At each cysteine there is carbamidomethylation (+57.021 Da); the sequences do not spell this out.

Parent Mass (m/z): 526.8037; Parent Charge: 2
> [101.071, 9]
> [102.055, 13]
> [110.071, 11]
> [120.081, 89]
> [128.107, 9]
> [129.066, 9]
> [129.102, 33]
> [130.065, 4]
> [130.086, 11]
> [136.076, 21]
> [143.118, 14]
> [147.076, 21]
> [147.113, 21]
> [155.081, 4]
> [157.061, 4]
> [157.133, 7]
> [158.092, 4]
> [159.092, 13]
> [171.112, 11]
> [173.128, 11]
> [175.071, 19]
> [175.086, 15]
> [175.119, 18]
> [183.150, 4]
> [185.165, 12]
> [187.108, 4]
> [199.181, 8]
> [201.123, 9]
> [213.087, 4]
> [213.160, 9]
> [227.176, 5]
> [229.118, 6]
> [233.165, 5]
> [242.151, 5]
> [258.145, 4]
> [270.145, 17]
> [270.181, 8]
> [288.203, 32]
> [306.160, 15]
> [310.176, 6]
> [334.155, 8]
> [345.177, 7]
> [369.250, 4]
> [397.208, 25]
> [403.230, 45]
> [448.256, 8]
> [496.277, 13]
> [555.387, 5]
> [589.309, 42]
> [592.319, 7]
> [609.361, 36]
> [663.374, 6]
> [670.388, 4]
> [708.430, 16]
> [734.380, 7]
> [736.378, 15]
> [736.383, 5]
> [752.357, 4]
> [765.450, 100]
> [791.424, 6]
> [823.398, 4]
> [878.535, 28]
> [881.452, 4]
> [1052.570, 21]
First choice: SSLGVLVSYK - 99%
Elemental formula: C48H81N11O15 | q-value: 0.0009 | Precursor neutral mass: 1051.593 Da | Cleavage: one end was not made by the enzyme
Interpreted peaks: 147.113 [y1], 310.176 [y2], 397.208 [y3], 496.277 [y4], 609.361 [y5], 708.430 [y6], 765.450 [y7], 878.535 [y8], 175.071 [b2], 345.177 [b4], 129.102 [y1-H2O], 130.086 [y1-NH3], 157.061 [b2-H2O], 270.145 [b3-H2O], 147.076 [a2], 258.145 [int(SLG)], 270.181 [int(LGV)], 369.250 [int(GVLV)], 136.076 [imm. Y]

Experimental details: Biological source: Nicotiana benthamiana. Experimental condition: material: leaf nuclear fractions and isolated Cajal bodies; extract: fluorescence-activated sorted nuclei and particles, crosslink reversed; method: label-free, Orbitrap Exploris 480, top20 HCD; pooled peak list. Proteolytic enzyme: trypsin. Fragment peaks have been charge-reduced to 1+ wherever their charge could be determined.